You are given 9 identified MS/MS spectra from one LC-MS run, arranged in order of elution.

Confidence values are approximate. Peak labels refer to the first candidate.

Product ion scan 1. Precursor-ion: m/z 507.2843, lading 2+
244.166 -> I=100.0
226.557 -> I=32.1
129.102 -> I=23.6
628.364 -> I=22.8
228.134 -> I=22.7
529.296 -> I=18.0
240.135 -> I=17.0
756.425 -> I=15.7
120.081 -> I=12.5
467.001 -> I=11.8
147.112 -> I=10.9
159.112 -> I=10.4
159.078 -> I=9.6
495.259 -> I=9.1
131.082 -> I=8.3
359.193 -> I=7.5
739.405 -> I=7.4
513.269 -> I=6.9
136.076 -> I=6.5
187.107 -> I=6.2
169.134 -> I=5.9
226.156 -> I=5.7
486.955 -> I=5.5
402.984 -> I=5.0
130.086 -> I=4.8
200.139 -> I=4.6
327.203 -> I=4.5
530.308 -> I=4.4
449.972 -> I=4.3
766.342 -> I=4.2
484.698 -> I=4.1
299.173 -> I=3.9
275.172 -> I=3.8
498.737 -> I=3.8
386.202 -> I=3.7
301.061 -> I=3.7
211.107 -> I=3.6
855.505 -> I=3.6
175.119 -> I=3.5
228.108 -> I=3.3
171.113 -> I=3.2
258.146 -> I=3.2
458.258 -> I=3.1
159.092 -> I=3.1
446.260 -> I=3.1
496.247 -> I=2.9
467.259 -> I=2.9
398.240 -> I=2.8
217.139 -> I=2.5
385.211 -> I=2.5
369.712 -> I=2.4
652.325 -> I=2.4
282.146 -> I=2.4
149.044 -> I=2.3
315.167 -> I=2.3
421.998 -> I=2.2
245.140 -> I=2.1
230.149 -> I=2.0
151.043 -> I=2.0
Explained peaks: {"y1 +K": 147.112, "y2 +P": 244.166, "y3 +D": 359.193, "y4 +V": 458.258, "y5 +A": 529.296, "y6 +V": 628.364, "y7 +Q": 756.425, "y8 +V": 855.505, "b2 +AS": 159.078, "b3 +V": 258.146, "b4 +Q": 386.202, "y1-H2O": 129.102, "y1-NH3": 130.086, "y2-H2O": 226.156, "y7-NH3": 739.405, "y7-H2O++": 369.712, "b3-H2O": 240.135, "b5-H2O": 467.259, "a2": 131.082, "a3": 230.149, "int SV-CO": 159.112, "int VA": 171.113, "int SV": 187.107, "int VQ-CO": 200.139, "int VQ": 228.134, "int QVA": 299.173, "int SVQ": 315.167, "int VQV": 327.203, "int VAVD": 385.211, "int VQVA": 398.240}
Putative IDs:
  ASVQVAVDPK | 0.99

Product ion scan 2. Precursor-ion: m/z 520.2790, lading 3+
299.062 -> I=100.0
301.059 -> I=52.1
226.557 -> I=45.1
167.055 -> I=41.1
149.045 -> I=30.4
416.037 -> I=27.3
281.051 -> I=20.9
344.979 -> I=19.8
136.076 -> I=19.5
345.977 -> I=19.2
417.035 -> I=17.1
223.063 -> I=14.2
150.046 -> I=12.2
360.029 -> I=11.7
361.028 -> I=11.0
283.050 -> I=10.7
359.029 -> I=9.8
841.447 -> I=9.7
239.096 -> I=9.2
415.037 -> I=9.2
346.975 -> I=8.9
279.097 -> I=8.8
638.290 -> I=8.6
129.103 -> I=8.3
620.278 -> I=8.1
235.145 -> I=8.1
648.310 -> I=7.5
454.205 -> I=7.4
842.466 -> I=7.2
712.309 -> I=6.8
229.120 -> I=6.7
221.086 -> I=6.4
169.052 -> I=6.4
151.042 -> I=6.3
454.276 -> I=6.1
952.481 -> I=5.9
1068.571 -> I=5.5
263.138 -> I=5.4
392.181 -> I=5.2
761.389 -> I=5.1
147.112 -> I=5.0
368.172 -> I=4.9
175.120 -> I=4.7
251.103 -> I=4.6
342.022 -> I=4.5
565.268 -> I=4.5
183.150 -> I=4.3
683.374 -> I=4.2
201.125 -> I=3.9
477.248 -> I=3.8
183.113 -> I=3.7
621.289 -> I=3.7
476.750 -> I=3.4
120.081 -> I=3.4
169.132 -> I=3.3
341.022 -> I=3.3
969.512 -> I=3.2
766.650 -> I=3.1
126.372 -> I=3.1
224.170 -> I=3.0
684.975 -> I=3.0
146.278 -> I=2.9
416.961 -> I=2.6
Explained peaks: {"y1 +K": 147.112, "y4 +HGI": 454.276, "y6 +TQ": 683.374, "y8 +SA": 841.447, "y9 +Q": 969.512, "y10 +V": 1068.571, "b2 +LD": 229.120, "b3 +Y": 392.181, "y1-H2O": 129.103, "y9-NH3": 952.481, "y9-NH3++": 476.750, "a2": 201.125, "immonium Y": 136.076, "y9-NH3++ 13C": 477.248}
Putative IDs:
  LDYVVQSATQHGIK | 0.90

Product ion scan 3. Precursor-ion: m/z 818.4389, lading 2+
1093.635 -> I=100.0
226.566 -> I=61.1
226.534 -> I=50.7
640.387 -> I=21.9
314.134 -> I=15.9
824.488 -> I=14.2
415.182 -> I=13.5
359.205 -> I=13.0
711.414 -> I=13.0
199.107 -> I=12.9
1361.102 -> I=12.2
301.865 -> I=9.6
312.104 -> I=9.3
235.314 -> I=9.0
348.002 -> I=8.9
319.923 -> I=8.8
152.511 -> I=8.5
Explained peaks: {"y3 +PSR": 359.205, "y6 +PLA": 640.387, "y7 +A": 711.414, "y8 +I": 824.488, "y11 +PAT": 1093.635, "int PT": 199.107, "int PTD": 314.134, "int PTDT": 415.182}
Putative IDs:
  GAPTDTPATIAPLAPSR | 0.90

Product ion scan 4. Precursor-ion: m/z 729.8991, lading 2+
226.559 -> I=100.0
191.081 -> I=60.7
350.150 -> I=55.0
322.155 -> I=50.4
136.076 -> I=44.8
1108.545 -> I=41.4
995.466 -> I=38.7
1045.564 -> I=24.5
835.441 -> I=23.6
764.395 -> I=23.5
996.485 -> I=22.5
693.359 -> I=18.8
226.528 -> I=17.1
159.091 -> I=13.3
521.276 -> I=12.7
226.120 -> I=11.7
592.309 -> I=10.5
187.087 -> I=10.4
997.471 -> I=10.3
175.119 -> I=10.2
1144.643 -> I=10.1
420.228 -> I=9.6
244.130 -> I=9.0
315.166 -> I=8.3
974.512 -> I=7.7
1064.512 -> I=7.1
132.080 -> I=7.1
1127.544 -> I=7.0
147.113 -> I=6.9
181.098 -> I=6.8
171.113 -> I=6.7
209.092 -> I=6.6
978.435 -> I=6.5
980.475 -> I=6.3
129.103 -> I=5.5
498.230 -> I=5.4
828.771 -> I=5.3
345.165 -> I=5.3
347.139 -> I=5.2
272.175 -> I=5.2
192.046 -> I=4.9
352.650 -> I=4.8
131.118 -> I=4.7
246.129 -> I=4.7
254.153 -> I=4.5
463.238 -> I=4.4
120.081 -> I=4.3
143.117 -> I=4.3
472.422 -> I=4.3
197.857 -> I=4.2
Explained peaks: {"y1 +R": 175.119, "y9": 1045.564, "y10 +V": 1144.643, "b3 +GSV": 244.130, "b4 +A": 315.166, "b3-H2O": 226.120}
Putative IDs:
  GSVAVAEQLTQSLR | 0.90
Probable co-eluting peptide: YWLC[Carbamidomethyl]AATATC[Carbamidomethyl]IK (2+, m/z 729.35): y1 147.113, b2 350.150, y3 420.228, b3 463.238, y4 521.276, y5 592.309, y6 693.359, y7 764.395, y8 835.441, y9 995.466, y10 1108.545

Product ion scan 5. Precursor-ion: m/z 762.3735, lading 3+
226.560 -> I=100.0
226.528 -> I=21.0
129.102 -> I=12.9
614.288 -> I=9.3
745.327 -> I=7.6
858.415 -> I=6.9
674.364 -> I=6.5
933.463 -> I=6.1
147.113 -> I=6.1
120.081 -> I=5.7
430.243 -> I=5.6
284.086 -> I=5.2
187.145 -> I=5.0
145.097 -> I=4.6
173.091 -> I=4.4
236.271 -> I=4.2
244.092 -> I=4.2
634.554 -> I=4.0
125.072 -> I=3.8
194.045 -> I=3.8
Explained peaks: {"y1 +K": 147.113, "y6": 614.288, "y7 +M": 745.327, "y8 +L": 858.415, "b2 +AT": 173.091, "b17++": 933.463, "y1-H2O": 129.102, "a2": 145.097, "immonium F": 120.081}
Putative IDs:
  ATLC[Carbamidomethyl]SFAHTPDLILMGHESGK | 0.90

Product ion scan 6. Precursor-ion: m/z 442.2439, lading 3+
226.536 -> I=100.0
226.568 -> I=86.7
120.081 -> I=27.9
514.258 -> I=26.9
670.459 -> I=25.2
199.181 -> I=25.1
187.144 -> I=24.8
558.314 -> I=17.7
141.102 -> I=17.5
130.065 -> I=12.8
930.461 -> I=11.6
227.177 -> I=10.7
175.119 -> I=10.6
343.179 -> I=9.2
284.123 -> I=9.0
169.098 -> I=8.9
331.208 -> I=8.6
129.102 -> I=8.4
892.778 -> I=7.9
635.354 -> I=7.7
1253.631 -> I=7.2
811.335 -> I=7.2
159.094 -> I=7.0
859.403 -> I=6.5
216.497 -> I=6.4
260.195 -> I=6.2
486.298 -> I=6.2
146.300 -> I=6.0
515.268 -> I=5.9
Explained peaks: {"y1 +R": 175.119, "y4 +HVF": 558.314, "y7 +ADW": 930.461, "y8++ +P": 514.258, "b2 +LL": 227.177, "a2": 199.181, "int PAD": 284.123, "immonium F": 120.081, "immonium W": 159.094}
Putative IDs:
  LLAPADWHVFR | 0.99

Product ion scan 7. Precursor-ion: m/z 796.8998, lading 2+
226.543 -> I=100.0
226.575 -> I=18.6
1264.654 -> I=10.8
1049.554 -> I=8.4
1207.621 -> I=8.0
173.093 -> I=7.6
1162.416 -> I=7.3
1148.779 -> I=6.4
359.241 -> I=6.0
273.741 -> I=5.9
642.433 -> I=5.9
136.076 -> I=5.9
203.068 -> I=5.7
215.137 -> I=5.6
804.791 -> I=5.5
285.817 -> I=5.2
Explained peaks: {"y3 +LAR": 359.241, "y6 +LAV": 642.433, "y9 +DEY": 1049.554, "y11 +SA": 1207.621, "y12 +G": 1264.654, "a2": 173.093, "immonium Y": 136.076}
Putative IDs:
  AEQGSADEYLAVLAR | 0.90

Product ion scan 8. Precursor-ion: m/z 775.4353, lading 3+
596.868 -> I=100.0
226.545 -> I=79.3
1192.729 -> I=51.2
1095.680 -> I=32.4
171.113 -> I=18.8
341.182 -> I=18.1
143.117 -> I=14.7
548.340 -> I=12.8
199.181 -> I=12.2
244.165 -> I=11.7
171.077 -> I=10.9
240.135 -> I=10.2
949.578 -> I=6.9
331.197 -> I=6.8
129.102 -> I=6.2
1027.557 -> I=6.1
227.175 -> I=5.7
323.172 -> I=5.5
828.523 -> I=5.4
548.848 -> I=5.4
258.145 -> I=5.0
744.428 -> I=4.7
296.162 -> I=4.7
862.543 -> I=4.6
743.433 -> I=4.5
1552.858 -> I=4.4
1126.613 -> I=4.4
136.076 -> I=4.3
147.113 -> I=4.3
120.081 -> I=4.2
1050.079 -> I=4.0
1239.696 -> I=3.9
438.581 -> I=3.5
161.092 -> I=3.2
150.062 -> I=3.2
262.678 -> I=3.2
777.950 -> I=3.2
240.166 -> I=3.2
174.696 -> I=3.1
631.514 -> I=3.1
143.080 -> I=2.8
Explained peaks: {"y1 +K": 147.113, "y7": 743.433, "y9 +FH": 1027.557, "y10 +V": 1126.613, "y11 +L": 1239.696, "y14 +AEL": 1552.858, "b2 +IL": 227.175, "y1-H2O": 129.102, "a2": 199.181, "immonium F": 120.081}
Putative IDs:
  ILGSGTSGVAELLVFHPVDTIAK | 0.90
Probable co-eluting peptide: GLSTPPGLSILLASPK (2+, m/z 775.96): b2 171.113, y2 244.165, b3 258.145, y3 331.197, y8 828.523, y11 1095.680, y12 1192.729

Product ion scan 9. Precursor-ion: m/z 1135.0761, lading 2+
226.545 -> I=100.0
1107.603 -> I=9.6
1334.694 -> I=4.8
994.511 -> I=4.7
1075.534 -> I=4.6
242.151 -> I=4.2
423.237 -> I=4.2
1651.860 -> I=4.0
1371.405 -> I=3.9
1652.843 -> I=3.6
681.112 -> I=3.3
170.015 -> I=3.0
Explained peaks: {"y3 +FTR": 423.237, "y8": 994.511, "y9 +I": 1107.603, "y14": 1651.860, "b2 +IQ": 242.151}
Putative IDs:
  IQSTSTSTEQVINVATWFTR | 0.90

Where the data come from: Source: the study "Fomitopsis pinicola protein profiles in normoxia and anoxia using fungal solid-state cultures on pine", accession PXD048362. Organism of origin: Fomitopsis pinicola. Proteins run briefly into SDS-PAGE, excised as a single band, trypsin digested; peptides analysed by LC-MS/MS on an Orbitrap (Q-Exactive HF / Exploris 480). The proteins had been digested by trypsin. Data were collected on Orbitrap Exploris 480.